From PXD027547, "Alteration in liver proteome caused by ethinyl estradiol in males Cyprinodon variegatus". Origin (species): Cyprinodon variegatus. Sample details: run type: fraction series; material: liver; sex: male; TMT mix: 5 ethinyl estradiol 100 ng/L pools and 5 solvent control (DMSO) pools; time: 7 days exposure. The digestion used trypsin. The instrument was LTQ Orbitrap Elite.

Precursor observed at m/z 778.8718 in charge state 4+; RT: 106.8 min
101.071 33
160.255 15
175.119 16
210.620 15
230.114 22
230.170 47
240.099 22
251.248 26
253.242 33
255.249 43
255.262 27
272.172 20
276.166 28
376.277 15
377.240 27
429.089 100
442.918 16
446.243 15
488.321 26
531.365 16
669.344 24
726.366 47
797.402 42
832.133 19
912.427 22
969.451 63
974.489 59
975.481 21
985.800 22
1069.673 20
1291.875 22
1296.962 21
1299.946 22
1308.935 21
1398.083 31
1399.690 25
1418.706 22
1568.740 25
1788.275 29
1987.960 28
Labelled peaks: y1 +R 175.12, y2 +T 276.17, y4 +LV 488.32, y9 974.49, b1 +[TMT6plex]-F 377.24, b3 +YE 669.34, b4 +G 726.37, b5 +A 797.40, Q immonium 101.07, whole tag 230.17
Matches:
1) [TMT6plex]-FYEGANGPATQQQQSSSQGGDQELVTR (0.90)
Mods: a TMT 6/10/11-plex tag on the N-terminus; Formula: C127[13C]4H203N38[15N]O49; Calculated monoisotopic mass: 3111.4696 Da; Share of listed intensity explained: 30%; Protein: Eukaryotic translation elongation factor 1 delta a (guanine nucleotide exchange protein) (A0A3Q2DKY5); Species: Cyprinodon variegatus